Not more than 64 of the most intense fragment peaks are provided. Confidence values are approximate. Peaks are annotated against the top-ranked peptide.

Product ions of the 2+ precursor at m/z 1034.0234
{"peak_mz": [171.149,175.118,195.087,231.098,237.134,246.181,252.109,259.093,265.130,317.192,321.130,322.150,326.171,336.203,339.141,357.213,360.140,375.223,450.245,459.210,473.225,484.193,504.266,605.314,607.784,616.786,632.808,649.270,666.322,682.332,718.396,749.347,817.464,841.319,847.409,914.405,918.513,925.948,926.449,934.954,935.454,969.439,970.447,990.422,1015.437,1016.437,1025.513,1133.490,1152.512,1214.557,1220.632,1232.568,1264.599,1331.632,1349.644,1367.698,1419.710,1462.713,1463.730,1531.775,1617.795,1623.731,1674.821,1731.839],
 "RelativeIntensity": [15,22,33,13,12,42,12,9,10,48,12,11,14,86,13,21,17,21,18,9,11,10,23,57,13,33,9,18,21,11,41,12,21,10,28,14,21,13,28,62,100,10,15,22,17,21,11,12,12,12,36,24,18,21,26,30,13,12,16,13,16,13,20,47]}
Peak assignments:
246.18	y2
375.22	y3
504.27	y4
605.31	y5
718.40	y6
817.46	y7
918.51	y8
1220.63	y11
1367.70	y12
1617.80	y14
1674.82	y15
1731.84	y16
934.95	y17++
336.20	b3
450.25	b5
847.41	b8
1349.64	b13
357.21	y3-H2O
925.95	y17-H2O++
682.33	b7-H2O
1232.57	b12-H2O
616.79	b12-H2O++
1331.63	b13-H2O
666.32	b13-H2O++
171.15	a2
1025.51	p-NH3++
195.09	internal-HG
231.10	internal-TE
237.13	internal-VH
252.11	internal-HGG
259.09	internal-EE
339.14	internal-HGGS
360.14	internal-TEE
459.21	internal-TEEV
473.23	internal-ITEE
926.45	y17-H2O++ isotope
935.45	y17++ isotope
Hits:
- VVHGGSYFSNTTVITEEVK | near certain, 99%
Modifications: none; Formula: C92H143N23O31; Precursor error: +0.1 ppm; Taxon: Flavobacterium johnsoniae; Precursor neutral mass: 2066.032 Da

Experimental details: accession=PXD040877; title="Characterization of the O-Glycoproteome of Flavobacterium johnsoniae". Species: Flavobacterium johnsoniae UW101. Conditions of this sample: strain: UW101; extract: SDS-PAGE gel bands, trypsin digest. Enzymatic digestion was performed using trypsin. Acquisition was done on Orbitrap Fusion Lumos.